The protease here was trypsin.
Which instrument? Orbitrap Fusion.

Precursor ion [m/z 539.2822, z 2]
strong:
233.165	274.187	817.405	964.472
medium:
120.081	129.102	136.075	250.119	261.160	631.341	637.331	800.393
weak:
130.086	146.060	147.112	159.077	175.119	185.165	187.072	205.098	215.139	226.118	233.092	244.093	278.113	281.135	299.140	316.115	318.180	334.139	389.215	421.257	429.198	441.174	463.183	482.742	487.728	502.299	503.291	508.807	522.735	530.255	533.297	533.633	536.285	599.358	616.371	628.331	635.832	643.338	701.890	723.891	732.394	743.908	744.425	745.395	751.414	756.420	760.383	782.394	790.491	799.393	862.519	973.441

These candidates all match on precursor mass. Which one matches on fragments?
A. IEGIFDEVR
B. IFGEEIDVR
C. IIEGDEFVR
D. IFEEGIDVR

Answer: B

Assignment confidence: very strong, 99%
Peak annotations:
ion	m/z
y7	817.405
a2	233.165
y2	274.187
y8	964.472
imm F	120.081
b2	261.160
y5	631.341
y1	175.119
y4	502.299
y6	760.383
y3	389.215
y8++	482.742
b3	318.180
internal FG	205.098
internal FGE	334.139
y7-H2O	799.393
internal GE	187.072
internal GE-CO	159.077
internal FGEE	463.183
internal GEEI	429.198
internal GEE	316.115